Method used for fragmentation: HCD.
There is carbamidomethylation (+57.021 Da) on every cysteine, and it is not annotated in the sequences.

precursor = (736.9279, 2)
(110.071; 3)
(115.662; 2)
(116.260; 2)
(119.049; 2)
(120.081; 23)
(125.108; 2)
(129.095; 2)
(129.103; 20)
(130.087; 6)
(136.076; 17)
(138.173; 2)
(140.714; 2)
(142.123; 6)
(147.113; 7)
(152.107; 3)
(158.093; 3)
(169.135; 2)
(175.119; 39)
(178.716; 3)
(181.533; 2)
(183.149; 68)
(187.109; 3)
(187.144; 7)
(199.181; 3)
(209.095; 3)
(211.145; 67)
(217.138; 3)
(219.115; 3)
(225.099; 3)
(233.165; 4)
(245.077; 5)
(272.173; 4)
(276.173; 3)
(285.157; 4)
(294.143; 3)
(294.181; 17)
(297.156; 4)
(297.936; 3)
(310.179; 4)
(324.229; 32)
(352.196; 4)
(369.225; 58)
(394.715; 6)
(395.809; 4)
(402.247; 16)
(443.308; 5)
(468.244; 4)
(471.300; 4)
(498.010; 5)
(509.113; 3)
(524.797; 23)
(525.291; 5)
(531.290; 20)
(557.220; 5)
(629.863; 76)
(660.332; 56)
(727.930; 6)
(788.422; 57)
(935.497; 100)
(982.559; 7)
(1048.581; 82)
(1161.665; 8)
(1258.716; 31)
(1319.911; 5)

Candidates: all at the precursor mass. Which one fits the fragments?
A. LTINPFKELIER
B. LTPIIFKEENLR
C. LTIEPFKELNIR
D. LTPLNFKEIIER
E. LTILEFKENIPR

Best fit: B
Per candidate, the matched b and y ions number 3 for A, 12 for B, 4 for C, 6 for D and 4 for E.

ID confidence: 99%
Ions assigned: y1 175.119 | y3 402.247 | y4 531.290 | y5 660.332 | y6 788.422 | y6²⁺ 394.715 | y7 935.497 | y8 1048.581 | y8²⁺ 524.797 | y9 1161.665 | y10 1258.716 | y10²⁺ 629.863 | y1-NH3 158.093 | b3-H2O 294.181 | a2 187.144 | parent-H2O²⁺ 727.930 | int(PI-CO) 183.149 | int(PI) 211.145 | int(FK) 276.173 | int(PII) 324.229 | int(PIIF) 471.300 | Imm-F 120.081